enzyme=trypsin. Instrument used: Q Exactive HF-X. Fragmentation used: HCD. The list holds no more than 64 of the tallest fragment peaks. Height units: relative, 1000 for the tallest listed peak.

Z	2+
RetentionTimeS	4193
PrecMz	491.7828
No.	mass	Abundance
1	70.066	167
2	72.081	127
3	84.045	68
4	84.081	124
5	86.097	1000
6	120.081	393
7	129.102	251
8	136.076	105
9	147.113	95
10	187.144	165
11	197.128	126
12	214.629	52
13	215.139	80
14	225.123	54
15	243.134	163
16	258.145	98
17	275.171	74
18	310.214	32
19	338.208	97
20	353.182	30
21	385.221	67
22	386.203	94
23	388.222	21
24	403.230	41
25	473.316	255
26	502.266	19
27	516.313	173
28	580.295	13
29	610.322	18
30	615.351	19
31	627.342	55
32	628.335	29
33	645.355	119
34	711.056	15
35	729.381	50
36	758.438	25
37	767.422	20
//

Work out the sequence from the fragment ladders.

The precursor appears at m/z 491.7828 with charge 2+; its neutral mass is 981.551 Da.

With water plus a proton (19.018) as the starting point, the y ladder from the C-terminus reads:
y1 147.113: +128.095 = K
y2 275.171: +128.058 = Q
y3 403.230: +128.059 = Q
y4 516.313: +113.083 = L/I
y5 645.355: +129.042 = E
y6 758.438: +113.083 = L/I
End of the y ladder to MH+: 224.12 = a gap of unknown composition

b ions in order from the N-terminus, measured from a proton (1.007):
b ion 225.123: +224.116 = a gap of unknown composition
b ion 338.208: +113.085 = L/I

From these steps alone: (224.116 Da)LELQQK. L is written for L/I.

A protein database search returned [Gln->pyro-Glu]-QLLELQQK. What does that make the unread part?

224.116 = [Gln->pyro-Glu]-QL (calculated 224.116)
The peptide's calculated mass is 981.549 Da.

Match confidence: 99%
Peak assignments: 147.113 [y1], 275.171 [y2], 403.230 [y3], 516.313 [y4], 645.355 [y5], 758.438 [y6], 225.123 [b2], 338.208 [b3], 129.102 [y1-H2O], 258.145 [y2-NH3], 385.221 [y3-H2O], 386.203 [y3-NH3], 627.342 [y5-H2O], 628.335 [y5-NH3], 84.045 [a1], 197.128 [a2], 310.214 [a3], 215.139 [int. LE-CO], 243.134 [int. LE], 84.081 [imm(K-NH3)], 86.097 [imm(L/I)]